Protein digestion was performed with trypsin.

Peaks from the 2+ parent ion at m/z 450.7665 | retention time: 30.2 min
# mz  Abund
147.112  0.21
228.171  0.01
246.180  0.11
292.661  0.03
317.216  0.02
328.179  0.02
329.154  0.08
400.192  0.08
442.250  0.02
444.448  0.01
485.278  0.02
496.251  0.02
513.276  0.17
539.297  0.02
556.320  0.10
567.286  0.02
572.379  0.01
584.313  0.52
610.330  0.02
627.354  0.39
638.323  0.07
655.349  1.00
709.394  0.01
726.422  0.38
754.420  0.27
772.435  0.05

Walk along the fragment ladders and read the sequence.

The precursor at m/z 450.7665 with charge 2+ has a neutral mass of 899.518 Da.

y ladder (C-terminus first), start = water + proton (19.018):
y1 147.112: +128.094 = K
y2 246.180: +99.068 = V
y3 317.216: +71.036 = A
y? 572.379: +255.163 = possibly R + V (order not shown)
Last y -> MH+ (whole peptide): 328.15 = unidentified residues

b series, read from the N-terminus, beginning at a proton (1.007):
b? 329.154: +328.147 = unidentified residues
b? 400.192: +71.038 = A
b? 513.276: +113.084 = L/I
b? 584.313: +71.037 = A
b? 655.349: +71.036 = A
b? 754.420: +99.071 = V
How far from the last b ion to MH+ minus water? 128.10 = K

Reading, N- to C-terminus: [328.147]ALAAVK (unresolved stretches are given as masses). Read L as L or I.

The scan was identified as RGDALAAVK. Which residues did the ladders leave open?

RGD weighs 328.150, for the gap of 328.147.
Whole peptide: calculated 899.519 Da, measured 899.518.

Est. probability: 0.99
Assignments:
147.112	y1
246.180	y2
317.216	y3
572.379	y6
329.154	b3
400.192	b4
513.276	b5
584.313	b6
292.661	b6^2
655.349	b7
328.179	b7^2
754.420	b8
228.171	y2-H2O
726.422	y8-H2O
496.251	b5-NH3
567.286	b6-NH3
638.323	b7-NH3
485.278	a5
556.320	a6
627.354	a7
442.250	precursor-NH3^2